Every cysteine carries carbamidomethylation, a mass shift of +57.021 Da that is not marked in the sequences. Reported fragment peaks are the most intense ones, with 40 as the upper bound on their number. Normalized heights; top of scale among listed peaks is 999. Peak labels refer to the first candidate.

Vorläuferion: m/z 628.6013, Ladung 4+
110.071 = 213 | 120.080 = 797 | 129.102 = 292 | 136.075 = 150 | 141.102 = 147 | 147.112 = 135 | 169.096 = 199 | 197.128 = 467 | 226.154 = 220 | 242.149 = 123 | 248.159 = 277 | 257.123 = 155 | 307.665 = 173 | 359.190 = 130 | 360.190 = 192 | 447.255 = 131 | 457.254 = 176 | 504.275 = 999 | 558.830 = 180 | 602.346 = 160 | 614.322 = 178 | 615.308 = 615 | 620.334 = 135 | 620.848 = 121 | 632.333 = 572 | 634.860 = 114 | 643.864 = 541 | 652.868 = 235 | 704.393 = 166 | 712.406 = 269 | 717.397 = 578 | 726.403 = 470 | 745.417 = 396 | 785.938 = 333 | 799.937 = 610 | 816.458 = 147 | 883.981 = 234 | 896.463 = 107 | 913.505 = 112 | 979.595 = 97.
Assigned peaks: {"y1": 147.112, "y2": 248.159, "y4": 447.255, "y5": 504.275, "y6": 632.333, "y7": 745.417, "y8": 816.458, "y9": 913.505, "y9^2": 457.254, "b2": 197.128, "b3": 360.190, "b9": 979.595, "b10^2": 558.830, "b11^2": 602.346, "b12^2": 652.868, "b13^2": 726.403, "b14^2": 799.937, "b16^2": 883.981, "y1-18": 129.102, "y3-17": 359.190, "y6-18": 614.322, "y6-17": 615.308, "y6-18^2": 307.665, "b12-18^2": 643.864, "b13-18^2": 717.397, "internal PA-28": 141.102, "internal PA": 169.096, "internal PK": 226.154, "internal LQ": 242.149, "internal QGA": 257.123, "immonium H": 110.071, "immonium F": 120.080, "immonium Y": 136.075}
Top candidate: [+26.0157]-IGYPKPALLHSTFFPALQGAQTK - 85%
Modifications: an acetaldehyde adduct on the N-terminus
Monoisotopic mass: 2510.3686 Da
Mass error: +3.0 ppm
Matched intensity: 89%
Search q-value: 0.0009
Protein match: Tryptophan--tRNA ligase, cytoplasmic (WARS1, P23381)
Protein positions: 327-349
Measured neutral mass: 2510.376 Da
Order not shown by the fragments: I1-G2, P4-L9, A20-Q21

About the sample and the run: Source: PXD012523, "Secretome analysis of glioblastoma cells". The sample was sourced from Homo sapiens. Recorded for this sample: strain: LN308 glioblastoma cell line; material: conditioned medium (secretome); medium: serum-free DMEM; extract: ethanol-precipitated proteins, tryptic digest. Digest: trypsin. Spectra were acquired by HCD fragmentation; the instrument was Q Exactive.